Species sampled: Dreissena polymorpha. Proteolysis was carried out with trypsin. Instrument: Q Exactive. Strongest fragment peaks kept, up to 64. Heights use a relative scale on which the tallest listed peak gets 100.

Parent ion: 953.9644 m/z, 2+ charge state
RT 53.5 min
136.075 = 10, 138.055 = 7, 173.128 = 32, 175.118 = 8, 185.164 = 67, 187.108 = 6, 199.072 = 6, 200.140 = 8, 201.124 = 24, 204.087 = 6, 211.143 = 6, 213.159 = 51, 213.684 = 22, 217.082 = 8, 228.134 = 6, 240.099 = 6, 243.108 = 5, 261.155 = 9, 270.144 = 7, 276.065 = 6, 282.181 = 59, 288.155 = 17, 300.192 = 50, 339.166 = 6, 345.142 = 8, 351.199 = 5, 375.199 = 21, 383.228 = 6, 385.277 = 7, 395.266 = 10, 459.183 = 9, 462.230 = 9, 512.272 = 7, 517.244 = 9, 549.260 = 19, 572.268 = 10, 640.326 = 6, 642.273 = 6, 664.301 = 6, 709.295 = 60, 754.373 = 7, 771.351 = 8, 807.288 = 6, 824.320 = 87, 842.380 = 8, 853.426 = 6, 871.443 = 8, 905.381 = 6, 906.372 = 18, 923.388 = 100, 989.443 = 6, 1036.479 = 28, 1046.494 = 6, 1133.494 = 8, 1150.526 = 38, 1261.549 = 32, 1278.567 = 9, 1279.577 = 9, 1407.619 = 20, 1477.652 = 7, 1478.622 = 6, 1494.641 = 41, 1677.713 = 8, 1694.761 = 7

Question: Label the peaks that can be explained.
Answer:
261.155: y2 +NK
375.199: y3 +N
462.230: y4 +S
549.260: y5 +S
709.295: y6 +C[+57.0215]
824.320: y7 +D
923.388: y8 +V
1036.479: y9 +I
1150.526: y10 +N
1278.567: y11 +Q
1407.619: y12 +E
1494.641: y13 +S
1694.761: y15 +SL
213.159: b2 +LV
300.192: b3 +S
871.443: b8
807.288: y7-NH3
905.381: y8-H2O
906.372: y8-NH3
1133.494: y10-NH3
1261.549: y11-NH3
1677.713: y15-NH3
282.181: b3-H2O
395.266: b4-H2O
853.426: b8-H2O
185.164: a2
173.128: internal-SL-CO
187.108: internal-VS
199.072: internal-SE-H2O
200.140: internal-NI-CO
201.124: internal-SL
217.082: internal-SE
228.134: internal-NI
243.108: internal-QN
270.144: internal-SLS-H2O
276.065: internal-DC[+57.0215]
288.155: internal-SLS
345.142: internal-SEQ
459.183: internal-SEQN
1279.577: y11 M+1

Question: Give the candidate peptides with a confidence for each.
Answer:
1. LVSLSEQNIVDC[+57.0215]SSNNK | confident

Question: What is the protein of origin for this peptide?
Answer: Cathepsin L (DPMN_031181, A0A9D4M1E6), residues 187 to 203 (other genes whose proteins hold it: 1).

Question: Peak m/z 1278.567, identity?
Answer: At m/z 1278.567 the ion is y11, which denotes the last 11 residues (QNIVDCSSNNK), charge 1+.

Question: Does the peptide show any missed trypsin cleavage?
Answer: It has none.